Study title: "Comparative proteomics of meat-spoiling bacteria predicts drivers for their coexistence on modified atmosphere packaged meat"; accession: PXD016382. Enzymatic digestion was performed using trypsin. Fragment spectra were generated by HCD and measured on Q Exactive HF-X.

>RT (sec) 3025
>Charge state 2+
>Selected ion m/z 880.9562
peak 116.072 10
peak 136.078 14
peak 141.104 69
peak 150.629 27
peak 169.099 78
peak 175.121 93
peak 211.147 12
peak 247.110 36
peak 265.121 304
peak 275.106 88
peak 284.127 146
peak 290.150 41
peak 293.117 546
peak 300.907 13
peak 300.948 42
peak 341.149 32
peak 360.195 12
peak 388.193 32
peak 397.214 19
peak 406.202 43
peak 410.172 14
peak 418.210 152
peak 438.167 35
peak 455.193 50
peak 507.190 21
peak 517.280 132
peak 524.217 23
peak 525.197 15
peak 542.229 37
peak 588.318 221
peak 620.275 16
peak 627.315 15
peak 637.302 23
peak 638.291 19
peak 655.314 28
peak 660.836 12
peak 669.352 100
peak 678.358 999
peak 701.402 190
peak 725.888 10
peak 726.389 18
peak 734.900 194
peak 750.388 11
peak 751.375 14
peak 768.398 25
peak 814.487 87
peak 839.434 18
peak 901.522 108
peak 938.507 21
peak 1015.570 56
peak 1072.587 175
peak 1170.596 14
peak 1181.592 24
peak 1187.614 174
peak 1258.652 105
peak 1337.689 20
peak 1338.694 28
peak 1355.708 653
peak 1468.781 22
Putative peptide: EYLPADGNSLLAVQDR [0.99]
PTMs: none
Explained peaks: 678.358 -> y13^2 | 1355.708 -> y13 | 293.117 -> b2 | 265.121 -> a2 | 588.318 -> y5 | 734.900 -> y14^2 | 701.402 -> y6 | 1072.587 -> y10 | 1187.614 -> y11 | 418.210 -> y3 | 284.127 -> internal PAD | 517.280 -> y4 | 901.522 -> y8 | 1258.652 -> y12 | 669.352 -> y13-18^2 | 175.121 -> y1 | 275.106 -> b2-18 | 814.487 -> y7 | 169.099 -> internal PA | 141.104 -> internal PA-28 | 1015.570 -> y9 | 455.193 -> internal PADGN | 406.202 -> b3 | 290.150 -> y2 | 542.229 -> internal PADGNS | 341.149 -> internal PADG | 388.193 -> b3-18 | 1338.694 -> y13-18 iso1 | 1468.781 -> y14 | 1337.689 -> y13-18 | 397.214 -> internal LPAD | 726.389 -> y14-17^2 | 1170.596 -> y11-17 | 136.078 -> immonium Y | 211.147 -> internal LP | 725.888 -> y14-18^2